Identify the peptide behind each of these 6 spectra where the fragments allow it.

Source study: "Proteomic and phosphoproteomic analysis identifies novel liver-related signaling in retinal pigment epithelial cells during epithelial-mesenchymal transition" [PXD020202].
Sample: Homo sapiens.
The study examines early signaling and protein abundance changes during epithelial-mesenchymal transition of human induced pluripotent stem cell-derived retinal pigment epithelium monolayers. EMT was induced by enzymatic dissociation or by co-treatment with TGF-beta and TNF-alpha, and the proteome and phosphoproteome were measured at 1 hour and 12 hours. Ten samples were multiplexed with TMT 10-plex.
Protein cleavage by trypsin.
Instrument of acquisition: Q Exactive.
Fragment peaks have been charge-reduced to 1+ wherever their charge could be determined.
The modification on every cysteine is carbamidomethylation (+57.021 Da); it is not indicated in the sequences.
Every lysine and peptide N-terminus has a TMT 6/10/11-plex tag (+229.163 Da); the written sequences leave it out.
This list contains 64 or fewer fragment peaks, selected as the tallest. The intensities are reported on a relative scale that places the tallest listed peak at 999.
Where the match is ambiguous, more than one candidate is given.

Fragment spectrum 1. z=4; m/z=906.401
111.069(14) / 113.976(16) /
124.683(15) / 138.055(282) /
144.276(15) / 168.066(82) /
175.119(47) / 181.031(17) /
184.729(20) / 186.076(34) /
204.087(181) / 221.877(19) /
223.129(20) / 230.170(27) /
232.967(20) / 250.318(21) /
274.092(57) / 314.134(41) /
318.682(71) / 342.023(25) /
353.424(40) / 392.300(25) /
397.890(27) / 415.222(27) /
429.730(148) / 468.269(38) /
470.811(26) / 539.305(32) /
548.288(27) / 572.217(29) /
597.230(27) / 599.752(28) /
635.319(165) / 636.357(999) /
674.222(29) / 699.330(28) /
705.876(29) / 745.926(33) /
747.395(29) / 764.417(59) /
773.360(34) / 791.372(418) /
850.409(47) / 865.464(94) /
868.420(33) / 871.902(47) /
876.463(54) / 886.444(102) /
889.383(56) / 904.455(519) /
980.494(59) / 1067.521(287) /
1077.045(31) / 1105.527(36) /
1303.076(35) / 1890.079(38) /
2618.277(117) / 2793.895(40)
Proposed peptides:
- SGSSSSS(+79.97)IPESQSNHSNQSDSGVSDTQPAGHVR	40%
- SGSSSS(+79.97)SIPESQSNHSNQSDSGVSDTQPAGHVR	20%
- SGSSSSSIPESQSNHSNQSDS(+79.97)GVSDTQPAGHVR	5%
- SGSSSSSIPESQSNHSNQS(+79.97)DSGVSDTQPAGHVR	5%
Too few site-determining ions to place the modification firmly.
Precursor neutral mass: 3621.575 Da
Fragment ions (top candidate): 175.119: y1, 468.269: y4, 539.305: y5, 636.357: y6, 318.682: y6 2+, 764.417: y7, 865.464: y8, 980.494: y9, 1067.521: y10, 548.288: b4, 635.319: b5, 747.395: y7-NH3, 791.372: b7-H3PO4, 904.455: b8-H3PO4, 314.134: internal PES, 230.170: tag ion

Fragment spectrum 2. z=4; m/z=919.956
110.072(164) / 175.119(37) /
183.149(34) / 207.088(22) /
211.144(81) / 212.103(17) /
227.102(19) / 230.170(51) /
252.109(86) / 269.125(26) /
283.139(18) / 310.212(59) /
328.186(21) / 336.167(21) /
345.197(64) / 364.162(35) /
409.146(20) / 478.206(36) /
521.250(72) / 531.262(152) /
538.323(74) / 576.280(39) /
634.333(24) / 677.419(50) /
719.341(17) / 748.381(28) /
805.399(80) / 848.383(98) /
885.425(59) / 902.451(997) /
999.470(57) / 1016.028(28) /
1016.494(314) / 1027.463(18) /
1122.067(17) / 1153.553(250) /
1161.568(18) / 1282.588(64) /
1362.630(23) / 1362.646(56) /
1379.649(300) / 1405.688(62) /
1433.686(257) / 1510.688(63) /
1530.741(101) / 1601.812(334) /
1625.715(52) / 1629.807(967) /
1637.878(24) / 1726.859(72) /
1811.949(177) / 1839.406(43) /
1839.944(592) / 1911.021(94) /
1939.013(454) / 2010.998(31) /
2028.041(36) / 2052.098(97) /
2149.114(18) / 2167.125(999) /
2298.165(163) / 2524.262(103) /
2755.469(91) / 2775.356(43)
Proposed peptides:
- DADSTEFRPNAPVPLVIDMPEHNPGNLGGTMR	99%
Modifications: only the fixed ones
Formula: C155[13C]4H251N44[15N]O51S2
Backbone bonds with an ion: 24 of 31
Precursor neutral mass: 3675.795 Da
Fragment ions: 175.119: y1, 521.250: y5, 634.333: y6, 748.381: y7, 805.399: y8, 902.451: y9, 1016.494: y10, 1153.553: y11, 1282.588: y12, 1379.649: y13, 1510.688: y14, 1625.715: y15, 345.197: b1, 531.262: b3, 719.341: b5, 848.383: b6, 576.280: b8 2+, 1362.646: b10, 1433.686: b11, 1530.741: b12, 1629.807: b13, 1726.859: b14, 1839.944: b15, 1939.013: b16, 2052.098: b17, 2167.125: b18, 2298.165: b19, 2524.262: b21, 2775.356: b23, 885.425: y9-NH3, 999.470: y10-NH3, 1362.630: y13-NH3, 2149.114: b18-H2O, 1405.688: a11, 1601.812: a13, 1811.949: a15, 1911.021: a16, 183.149: internal PL-CO, 211.144: internal PL, 212.103: internal PN, 227.102: internal PE, 252.109: internal HN, 269.125: internal NPG, 283.139: internal PNA, 310.212: internal VPL, 328.186: internal VID, 364.162: internal PEH, 478.206: internal PEHN, 538.323: internal PLVID, 110.072: immonium H, 230.170: tag ion

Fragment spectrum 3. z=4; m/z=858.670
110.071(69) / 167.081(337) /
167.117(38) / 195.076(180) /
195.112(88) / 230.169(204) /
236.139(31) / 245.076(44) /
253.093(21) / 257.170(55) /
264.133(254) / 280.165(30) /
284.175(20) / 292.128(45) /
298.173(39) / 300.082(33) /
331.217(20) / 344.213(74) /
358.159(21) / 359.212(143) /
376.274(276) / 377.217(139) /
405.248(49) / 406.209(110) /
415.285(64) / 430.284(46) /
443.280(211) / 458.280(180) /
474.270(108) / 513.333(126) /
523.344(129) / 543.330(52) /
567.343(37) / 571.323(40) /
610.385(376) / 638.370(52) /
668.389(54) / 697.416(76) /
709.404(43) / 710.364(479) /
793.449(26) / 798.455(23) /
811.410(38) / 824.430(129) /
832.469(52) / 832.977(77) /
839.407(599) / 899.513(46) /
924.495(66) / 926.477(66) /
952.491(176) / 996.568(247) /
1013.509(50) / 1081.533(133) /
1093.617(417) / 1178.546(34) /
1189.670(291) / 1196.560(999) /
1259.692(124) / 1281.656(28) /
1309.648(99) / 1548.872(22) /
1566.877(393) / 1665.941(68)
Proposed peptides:
- EVHDELEDLPS(+79.97)PPPPLS(+79.97)PPPTTSPHK	99%
Modifications: phosphorylation on S11 and phosphorylation on S17
Formula: C142[13C]8H235N33[15N]2O52P2
Backbone bonds with an ion: 16 of 25
Precursor neutral mass: 3430.651 Da
Fragment ions: 376.274: y1, 513.333: y2, 257.170: y2 2+, 610.385: y3, 697.416: y4, 899.513: y6, 996.568: y7, 1093.617: y8, 359.212: b1, 458.280: b2, 298.173: b3 2+, 710.364: b4, 839.407: b5, 952.491: b6, 1081.533: b7, 1196.560: b8, 1309.648: b9, 1259.692: y10-H3PO4, 1566.877: y13-H3PO4, 832.469: y14-H3PO4 2+, 1178.546: b8-H2O, 331.217: a1, 430.284: a2, 567.343: a3, 811.410: a5, 924.495: a6, 1281.656: a9, 167.117: internal PP-CO, 195.112: internal PP, 245.076: internal DE, 253.093: internal HD, 358.159: internal DEL, 405.248: internal PPPL, 110.071: immonium H, 230.169: tag ion, 832.977: y14-H3PO4 2+ 13C

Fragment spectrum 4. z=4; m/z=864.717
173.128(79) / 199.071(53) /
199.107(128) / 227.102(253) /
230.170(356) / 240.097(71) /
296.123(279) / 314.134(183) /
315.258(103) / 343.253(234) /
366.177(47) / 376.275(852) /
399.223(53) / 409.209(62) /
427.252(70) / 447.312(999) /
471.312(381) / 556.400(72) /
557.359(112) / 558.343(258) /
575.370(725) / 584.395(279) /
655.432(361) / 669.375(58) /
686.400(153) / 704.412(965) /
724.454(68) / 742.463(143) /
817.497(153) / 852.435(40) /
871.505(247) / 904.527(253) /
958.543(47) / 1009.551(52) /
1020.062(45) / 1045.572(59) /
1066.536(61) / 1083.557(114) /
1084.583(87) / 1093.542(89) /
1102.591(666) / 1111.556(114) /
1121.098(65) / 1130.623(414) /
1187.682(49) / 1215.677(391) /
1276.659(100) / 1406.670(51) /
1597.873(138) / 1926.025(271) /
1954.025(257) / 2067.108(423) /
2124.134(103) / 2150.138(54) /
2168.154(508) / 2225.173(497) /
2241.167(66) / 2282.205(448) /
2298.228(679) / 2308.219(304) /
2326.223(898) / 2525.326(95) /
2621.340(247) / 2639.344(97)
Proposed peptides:
- IQIASESSGIPERPCVLTGTPESIEQAK	99%
Modifications: only the fixed ones
Formula: C143[13C]8H253N37[15N]2O50S
Backbone bonds with an ion: 22 of 27
Precursor neutral mass: 3454.839 Da
Fragment ions: 376.275: y1, 447.312: y2, 575.370: y3, 704.412: y4, 817.497: y5, 904.527: y6, 1130.623: y8, 2241.167: y18, 1121.098: y18 2+, 343.253: b1, 471.312: b2, 584.395: b3, 655.432: b4, 742.463: b5, 871.505: b6, 958.543: b7, 1045.572: b8, 1102.591: b9, 1215.677: b10, 1597.873: b13, 1954.025: b16, 2067.108: b17, 2168.154: b18, 1084.583: b18 2+, 2225.173: b19, 2326.223: b20, 1276.659: b22 2+, 2639.344: b23, 557.359: y3-H2O, 558.343: y3-NH3, 686.400: y4-H2O, 724.454: b5-H2O, 2150.138: b18-H2O, 2308.219: b20-H2O, 2621.340: b23-H2O, 315.258: a1, 556.400: a3, 1187.682: a10, 1926.025: a16, 2298.228: a20, 199.107: internal TP, 227.102: internal PE, 296.123: internal PES-H2O, 314.134: internal PES, 230.170: tag ion

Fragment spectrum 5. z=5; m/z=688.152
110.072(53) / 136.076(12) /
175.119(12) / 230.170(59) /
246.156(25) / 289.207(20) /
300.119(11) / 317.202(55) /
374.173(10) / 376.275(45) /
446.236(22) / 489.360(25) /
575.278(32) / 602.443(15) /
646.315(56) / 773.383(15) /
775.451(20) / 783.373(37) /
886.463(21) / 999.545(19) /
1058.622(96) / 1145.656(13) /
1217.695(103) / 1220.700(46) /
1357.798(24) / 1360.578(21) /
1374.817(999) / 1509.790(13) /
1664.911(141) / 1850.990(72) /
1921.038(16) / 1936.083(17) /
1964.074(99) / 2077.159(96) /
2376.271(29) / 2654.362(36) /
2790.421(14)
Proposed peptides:
- MDKEETKDWILPSDYDHAEAEAR	99%
Modifications: only the fixed ones
Formula: C142[13C]12H237N34[15N]3O49S
Backbone bonds with an ion: 12 of 22
Precursor neutral mass: 3435.724 Da
Fragment ions: 175.119: y1, 246.156: y2, 446.236: y4, 575.278: y5, 646.315: y6, 783.373: y7, 1360.578: y12, 775.451: b7 2+, 1664.911: b8, 1850.990: b9, 1964.074: b10, 2077.159: b11, 2376.271: b14, 2654.362: b16, 1936.083: a10, 300.119: internal PSD, 110.072: immonium H, 136.076: immonium Y, 230.170: tag ion

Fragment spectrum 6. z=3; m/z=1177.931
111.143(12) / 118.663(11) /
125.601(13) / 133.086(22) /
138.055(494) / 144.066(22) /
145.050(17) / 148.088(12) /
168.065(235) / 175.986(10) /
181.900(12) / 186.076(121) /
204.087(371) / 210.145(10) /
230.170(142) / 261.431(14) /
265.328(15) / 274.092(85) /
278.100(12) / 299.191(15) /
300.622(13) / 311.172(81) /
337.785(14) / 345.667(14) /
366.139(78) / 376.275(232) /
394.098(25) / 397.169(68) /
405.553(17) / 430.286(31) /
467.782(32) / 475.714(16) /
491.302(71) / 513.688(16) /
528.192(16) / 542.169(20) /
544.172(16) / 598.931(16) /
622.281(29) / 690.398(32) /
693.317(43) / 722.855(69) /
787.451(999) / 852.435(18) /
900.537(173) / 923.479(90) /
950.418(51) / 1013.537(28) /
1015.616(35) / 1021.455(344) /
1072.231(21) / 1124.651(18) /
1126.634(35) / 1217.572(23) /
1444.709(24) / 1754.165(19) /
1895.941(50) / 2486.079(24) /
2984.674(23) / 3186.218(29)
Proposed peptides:
- S(+79.97)PQAQEAPVNIDEGLTGCTIQLLPAQDK	90%
Modifications: phosphorylation on S1
Formula: C143[13C]8H250N37[15N]2O53PS
Backbone bonds with an ion: 12 of 27
Precursor neutral mass: 3530.771 Da
Fragment ions: 376.275: y1, 491.302: y2, 690.398: y4, 787.451: y5, 900.537: y6, 397.169: b1, 622.281: b3, 693.317: b4, 950.418: b6, 1021.455: b7, 1217.572: b9, 1444.709: b11, 1124.651: y8-NH3, 852.435: b6-H3PO4, 923.479: b7-H3PO4, 311.172: internal PVN, 230.170: tag ion